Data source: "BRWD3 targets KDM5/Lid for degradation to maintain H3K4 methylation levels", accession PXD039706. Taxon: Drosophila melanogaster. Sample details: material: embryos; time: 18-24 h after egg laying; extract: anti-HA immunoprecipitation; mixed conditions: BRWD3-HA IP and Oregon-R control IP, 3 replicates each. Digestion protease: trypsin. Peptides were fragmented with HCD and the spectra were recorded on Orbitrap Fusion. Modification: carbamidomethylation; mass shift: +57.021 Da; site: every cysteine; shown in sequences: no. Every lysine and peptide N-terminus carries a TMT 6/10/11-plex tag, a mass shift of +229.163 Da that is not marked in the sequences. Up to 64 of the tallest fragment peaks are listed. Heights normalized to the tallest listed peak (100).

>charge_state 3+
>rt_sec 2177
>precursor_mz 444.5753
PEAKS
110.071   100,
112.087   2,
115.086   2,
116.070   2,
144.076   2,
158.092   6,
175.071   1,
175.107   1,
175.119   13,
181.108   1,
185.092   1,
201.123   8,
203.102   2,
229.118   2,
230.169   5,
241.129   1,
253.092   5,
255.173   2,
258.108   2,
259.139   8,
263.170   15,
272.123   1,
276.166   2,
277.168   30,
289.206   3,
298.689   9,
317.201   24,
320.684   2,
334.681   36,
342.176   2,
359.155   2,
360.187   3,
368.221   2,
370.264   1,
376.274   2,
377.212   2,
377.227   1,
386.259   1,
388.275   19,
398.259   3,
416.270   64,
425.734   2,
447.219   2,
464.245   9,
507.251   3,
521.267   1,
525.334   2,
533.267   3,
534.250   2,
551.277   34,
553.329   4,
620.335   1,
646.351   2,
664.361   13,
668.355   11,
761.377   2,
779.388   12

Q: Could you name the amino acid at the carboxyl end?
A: R, arginine.

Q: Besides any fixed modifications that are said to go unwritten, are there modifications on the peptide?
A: Modifications to report: none.

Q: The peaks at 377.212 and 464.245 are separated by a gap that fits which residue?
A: The interval measures 87.033 and matches serine (S), residue mass 87.032.

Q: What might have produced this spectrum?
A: SVHDISSTTR (confidence 99%)

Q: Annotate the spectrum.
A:
| m/z | ion |
|---|---|
| 175.119 | y1 +R |
| 276.166 | y2 +T |
| 377.212 | y3 +T |
| 464.245 | y4 +S |
| 551.277 | y5 +S |
| 664.361 | y6 +I |
| 779.388 | y7 +D |
| 317.201 | b1 +S |
| 416.270 | b2 +V |
| 553.329 | b3 +H |
| 277.168 | b3(2+) |
| 668.355 | b4 +D |
| 334.681 | b4(2+) |
| 158.092 | y1-NH3 |
| 259.139 | y2-NH3 |
| 360.187 | y3-NH3 |
| 447.219 | y4-NH3 |
| 533.267 | y5-H2O |
| 534.250 | y5-NH3 |
| 646.351 | y6-H2O |
| 761.377 | y7-H2O |
| 398.259 | b2-H2O |
| 425.734 | b6-H2O(2+) |
| 289.206 | a1 |
| 388.275 | a2 |
| 525.334 | a3 |
| 175.071 | SS internal |
| 175.107 | TT-CO internal |
| 185.092 | TT-H2O internal |
| 201.123 | IS internal |
| 203.102 | TT internal |
| 229.118 | DI internal |
| 253.092 | HD internal |
| 110.071 | imm H |
| 112.087 | imm R-NH3 |
| 230.169 | tag ion |

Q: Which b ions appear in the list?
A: b1, b2, b3 and b4.

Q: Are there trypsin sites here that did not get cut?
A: None were missed.

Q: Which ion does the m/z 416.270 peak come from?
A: Peak m/z 416.270 -> b2: the first 2 residues (SV), charge 1+.

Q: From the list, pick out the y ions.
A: y1, y2, y3, y4, y5, y6 and y7.